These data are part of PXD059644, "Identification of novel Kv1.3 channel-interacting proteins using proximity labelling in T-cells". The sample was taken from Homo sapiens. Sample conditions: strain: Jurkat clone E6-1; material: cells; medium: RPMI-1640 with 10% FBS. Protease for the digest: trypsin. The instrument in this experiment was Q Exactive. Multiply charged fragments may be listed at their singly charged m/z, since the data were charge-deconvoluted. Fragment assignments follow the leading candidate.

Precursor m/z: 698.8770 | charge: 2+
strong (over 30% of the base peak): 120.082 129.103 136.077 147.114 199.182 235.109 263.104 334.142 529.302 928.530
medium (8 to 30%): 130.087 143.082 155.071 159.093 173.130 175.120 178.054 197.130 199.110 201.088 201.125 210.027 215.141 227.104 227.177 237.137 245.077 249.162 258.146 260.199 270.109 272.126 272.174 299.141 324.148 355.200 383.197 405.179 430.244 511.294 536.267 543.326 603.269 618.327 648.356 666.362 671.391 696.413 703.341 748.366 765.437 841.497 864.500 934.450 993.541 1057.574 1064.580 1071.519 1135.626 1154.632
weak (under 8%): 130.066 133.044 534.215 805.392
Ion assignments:
* 175.120 = y(1) +R
* 272.174 = y(2) +P
* 430.244 = y(4) +GT
* 543.326 = y(5) +L
* 671.391 = y(6) +Q
* 841.497 = y(8) +GI
* 928.530 = y(9) +S
* 1057.574 = y(10) +E
* 1154.632 = y(11) +P
* 215.141 = a(2)
Top candidate: ELPESGIQLGTPR
Posterior probability: 99%
Other possibilities: n/a
Elemental formula: C60H101N17O21 | Precursor error: +2.6 ppm | Intensity explained: 16% | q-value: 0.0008 | From protein: Translation initiation factor eIF2B subunit delta (EIF2B4, Q9UI10) | Position in protein: 76-88 | Protein's organism: Homo sapiens